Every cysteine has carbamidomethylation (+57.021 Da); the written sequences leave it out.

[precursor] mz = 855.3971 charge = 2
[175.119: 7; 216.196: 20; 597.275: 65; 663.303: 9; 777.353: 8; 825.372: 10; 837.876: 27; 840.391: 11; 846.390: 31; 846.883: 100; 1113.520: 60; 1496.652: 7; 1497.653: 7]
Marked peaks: 175.119 = y1 +R, 1113.520 = y11, 663.303 = y13^2 +PD, 1496.652 = y15 +GN, 597.275 = b6, 846.390 = precursor-H2O^2, 846.883 = precursor-NH3^2, 1497.653 = y15+i
Candidate: GRGNPDSFHSASHGAGR, 90%
PTMs: none
Chemical formula: C69H104N28O24
Explained intensity: 79%
Backbone bonds with an ion: 4 of 16
Source protein: 3'-phosphate/5'-hydroxy nucleic acid ligase (FRAAL4283, Q0RHU8)
Protein positions: 321-337
Protein's organism: Frankia alni
Neutral mass: 1708.780 Da

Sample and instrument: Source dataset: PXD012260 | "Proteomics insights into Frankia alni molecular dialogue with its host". Biological source: Frankia alni ACN14a. Sample conditions: strain: ACN14a. Proteolysis: trypsin. Measurements were performed with Q Exactive as the instrument.